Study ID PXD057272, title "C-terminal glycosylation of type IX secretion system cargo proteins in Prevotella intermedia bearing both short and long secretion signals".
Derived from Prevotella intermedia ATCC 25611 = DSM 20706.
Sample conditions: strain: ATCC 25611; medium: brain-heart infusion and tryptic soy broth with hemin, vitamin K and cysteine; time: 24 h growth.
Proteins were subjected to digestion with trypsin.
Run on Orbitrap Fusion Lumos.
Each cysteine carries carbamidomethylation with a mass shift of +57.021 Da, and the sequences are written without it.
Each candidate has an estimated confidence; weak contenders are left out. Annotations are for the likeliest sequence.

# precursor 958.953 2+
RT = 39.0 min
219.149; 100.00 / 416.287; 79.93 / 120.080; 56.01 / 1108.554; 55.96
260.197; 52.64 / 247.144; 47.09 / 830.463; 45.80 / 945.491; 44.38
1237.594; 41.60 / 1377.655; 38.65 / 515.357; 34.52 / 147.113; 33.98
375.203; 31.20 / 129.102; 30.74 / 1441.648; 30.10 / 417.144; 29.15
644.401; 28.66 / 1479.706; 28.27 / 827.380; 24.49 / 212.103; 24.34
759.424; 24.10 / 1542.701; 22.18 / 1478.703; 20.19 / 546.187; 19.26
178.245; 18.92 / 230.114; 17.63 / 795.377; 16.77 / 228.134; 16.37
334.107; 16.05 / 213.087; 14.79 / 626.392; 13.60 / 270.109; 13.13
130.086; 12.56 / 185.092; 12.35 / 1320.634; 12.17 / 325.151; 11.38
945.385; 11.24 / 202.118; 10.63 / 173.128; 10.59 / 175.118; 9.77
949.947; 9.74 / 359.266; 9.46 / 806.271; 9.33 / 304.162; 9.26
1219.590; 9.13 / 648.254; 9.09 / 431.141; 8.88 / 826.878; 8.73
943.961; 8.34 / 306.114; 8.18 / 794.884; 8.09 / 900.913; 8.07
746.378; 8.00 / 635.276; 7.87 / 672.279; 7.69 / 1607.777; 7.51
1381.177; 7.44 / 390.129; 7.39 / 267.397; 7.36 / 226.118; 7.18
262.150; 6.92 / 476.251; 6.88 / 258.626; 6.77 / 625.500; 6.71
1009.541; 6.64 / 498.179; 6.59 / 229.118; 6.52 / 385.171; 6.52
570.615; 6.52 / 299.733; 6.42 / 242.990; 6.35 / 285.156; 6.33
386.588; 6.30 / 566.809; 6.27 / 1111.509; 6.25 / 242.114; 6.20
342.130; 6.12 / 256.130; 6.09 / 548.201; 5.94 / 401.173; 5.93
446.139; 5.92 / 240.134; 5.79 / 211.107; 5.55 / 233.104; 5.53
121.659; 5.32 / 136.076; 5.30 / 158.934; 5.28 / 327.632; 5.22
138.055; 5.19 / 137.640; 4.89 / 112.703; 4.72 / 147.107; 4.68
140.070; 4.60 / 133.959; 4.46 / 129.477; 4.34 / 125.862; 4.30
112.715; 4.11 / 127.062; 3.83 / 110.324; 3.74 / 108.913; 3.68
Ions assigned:
219.149,a2
416.287,y4
120.080,F immonium
1108.554,y10
260.197,y2
247.144,b2
830.463,y8
945.491,y9
1237.594,y11
1377.655,y13-CH4SO
515.357,y5
147.113,y1
375.203,b3
129.102,y1-H2O
1441.648,y13
644.401,y6
1479.706,y14-CH4SO isotope
212.103,int(QT-H2O)
759.424,y7
1542.701,y14
1478.703,y14-CH4SO
230.114,int(QT)
228.134,int(VQ)
334.107,int(GM[+15.9949]E)
626.392,y6-H2O
130.086,y1-NH3
1320.634,y12-CH4SO
202.118,int(QT-CO)
949.947,p-H2O^2
359.266,y3
1219.590,y11-H2O
431.141,int(DADE)
826.878,y15-H2O^2
306.114,int(TGM[+15.9949])
476.251,b4
229.118,int(EV)
211.107,int(EV-H2O)
136.076,Y immonium
Leading candidate: FVQTGM[+15.9949]EYDADEVGVLK (99%)
PTMs: oxidation on M6
Elemental formula: C84H129N19O30S
Theoretical neutral mass: 1915.8873 Da
Intensity explained: 67%
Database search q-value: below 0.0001
Protein match: Elongation factor 4 (lepA, A0A2D3L8F6)
Residues: 222-238
Organism: Prevotella intermedia